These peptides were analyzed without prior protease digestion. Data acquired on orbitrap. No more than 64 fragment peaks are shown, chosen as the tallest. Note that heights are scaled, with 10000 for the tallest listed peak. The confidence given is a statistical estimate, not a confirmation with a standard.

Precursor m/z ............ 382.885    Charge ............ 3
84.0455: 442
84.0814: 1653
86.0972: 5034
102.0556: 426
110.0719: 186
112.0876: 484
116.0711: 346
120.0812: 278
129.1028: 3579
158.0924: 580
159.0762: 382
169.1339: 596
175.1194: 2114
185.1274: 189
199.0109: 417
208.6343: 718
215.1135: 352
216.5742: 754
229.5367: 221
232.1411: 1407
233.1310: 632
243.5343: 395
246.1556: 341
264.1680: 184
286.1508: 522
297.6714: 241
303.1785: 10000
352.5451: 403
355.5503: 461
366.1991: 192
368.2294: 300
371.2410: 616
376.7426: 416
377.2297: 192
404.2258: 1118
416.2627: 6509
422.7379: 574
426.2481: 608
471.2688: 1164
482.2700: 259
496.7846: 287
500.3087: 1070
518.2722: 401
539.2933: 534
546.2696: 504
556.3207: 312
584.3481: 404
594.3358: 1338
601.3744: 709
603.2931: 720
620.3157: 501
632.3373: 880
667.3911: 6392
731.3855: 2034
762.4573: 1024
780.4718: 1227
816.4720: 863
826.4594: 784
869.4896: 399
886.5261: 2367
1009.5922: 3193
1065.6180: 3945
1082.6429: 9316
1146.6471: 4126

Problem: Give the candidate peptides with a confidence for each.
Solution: M[Oxidation]IREGKIAGR
Estimated confidence: high

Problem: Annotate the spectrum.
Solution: 84.05 Imm-E-H2O; 84.08 Imm-K-NH3; 86.10 Imm-L/I; 102.06 Imm-E; 112.09 Imm-R-NH3; 158.09 y1-NH3; 175.12 y1; 185.13 internal IA; 208.63 y4²⁺; 215.11 y2-NH3; 232.14 y2; 233.13 a2; 264.17 y5-NH3²⁺; 286.15 y3-NH3; 303.18 y3; 366.20 b6²⁺; 416.26 y4; 422.74 b7²⁺; 471.27 internal REGK; 482.27 b4-CH4SO; 500.31 y9²⁺; 539.29 b5-CH4SO; 546.27 b4; 584.35 y6-NH3; 601.37 y6; 603.29 b5; 667.39 b6-CH4SO; 731.39 b6; 780.47 b7-CH4SO; 826.46 b7-H2O; 869.49 y8-NH3; 886.53 y8; 1146.65 precursor